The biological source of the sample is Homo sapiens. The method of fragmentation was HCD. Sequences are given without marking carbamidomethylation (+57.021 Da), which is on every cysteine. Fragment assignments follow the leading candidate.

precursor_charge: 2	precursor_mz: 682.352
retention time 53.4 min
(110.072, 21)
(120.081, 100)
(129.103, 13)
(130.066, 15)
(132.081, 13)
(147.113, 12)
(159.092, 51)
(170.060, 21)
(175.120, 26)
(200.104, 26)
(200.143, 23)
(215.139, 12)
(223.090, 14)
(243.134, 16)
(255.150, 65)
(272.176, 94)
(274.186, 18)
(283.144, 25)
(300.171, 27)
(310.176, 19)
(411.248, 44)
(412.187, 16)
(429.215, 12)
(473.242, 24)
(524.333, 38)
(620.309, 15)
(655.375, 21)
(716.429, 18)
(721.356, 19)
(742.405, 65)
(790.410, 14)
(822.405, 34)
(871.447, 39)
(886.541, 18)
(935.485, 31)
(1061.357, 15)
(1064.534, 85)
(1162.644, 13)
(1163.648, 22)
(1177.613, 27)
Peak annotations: y1 +K 147.113, y2 +Y 310.176, y3 +Y 473.242, y4 +F 620.309, y5 +T 721.356, y6 +T 822.405, y7 +L 935.485, y8 +E 1064.534, y9 +L 1177.613, b2 +WL 300.171, b3 +E 429.215, y1-H2O 129.103, a2 272.176, int LT 215.139, int LE 243.134, int TFY 412.187, Imm-F 120.081, Imm-W 159.092
Peptide call: WLELTTFYYK
P(correct): 99%
Could also be: none in contention
Mods: none; Elemental formula: C69H94N12O17; Backbone bonds with an ion: 9 of 9; From protein: Raftlin-2 (RFTN2, Q52LD8); Taxon: Homo sapiens; Measured neutral mass: 1362.689 Da; Residues whose order the peaks leave open: none